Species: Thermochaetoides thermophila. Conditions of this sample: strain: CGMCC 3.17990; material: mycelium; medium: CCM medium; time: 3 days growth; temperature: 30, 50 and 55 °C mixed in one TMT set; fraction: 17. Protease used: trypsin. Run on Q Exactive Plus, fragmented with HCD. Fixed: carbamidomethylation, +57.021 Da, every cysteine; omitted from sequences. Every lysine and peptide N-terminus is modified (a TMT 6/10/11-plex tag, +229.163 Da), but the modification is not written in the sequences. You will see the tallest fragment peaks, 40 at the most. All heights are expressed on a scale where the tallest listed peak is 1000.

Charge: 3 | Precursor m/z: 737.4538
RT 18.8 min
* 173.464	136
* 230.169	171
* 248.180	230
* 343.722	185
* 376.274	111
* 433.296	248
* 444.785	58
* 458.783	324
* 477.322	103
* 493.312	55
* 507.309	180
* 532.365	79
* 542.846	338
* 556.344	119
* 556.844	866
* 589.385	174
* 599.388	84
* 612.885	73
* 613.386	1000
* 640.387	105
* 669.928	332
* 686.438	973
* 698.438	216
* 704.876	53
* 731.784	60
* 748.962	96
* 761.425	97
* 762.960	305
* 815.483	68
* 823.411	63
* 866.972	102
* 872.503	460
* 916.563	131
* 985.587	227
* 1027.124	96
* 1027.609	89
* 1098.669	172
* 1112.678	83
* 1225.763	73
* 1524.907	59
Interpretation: TKNNPVLIGEPGVGK (99%)
Modifications: only the fixed ones; Explained intensity: 77%; Bond coverage: 11 of 14; Organism: Chaetomium thermophilum; Order not shown by the fragments: T1-N4
Peaks accounted for: 230.169 (whole tag); 343.722 (y5++); 376.274 (y1+); 433.296 (y2+); 458.783 (b4++); 507.309 (b5++); 532.365 (y3+); 556.844 (b6++); 589.385 (y4+); 613.386 (b7++); 669.928 (b8++); 686.438 (y5+); 698.438 (b9++); 731.784 (p-NH3+++); 762.960 (b10++); 815.483 (y6+); 872.503 (y7+); 916.563 (b4+); 985.587 (y8+); 1098.669 (y9+); 1112.678 (b6+); 1225.763 (b7+); 1524.907 (b10+)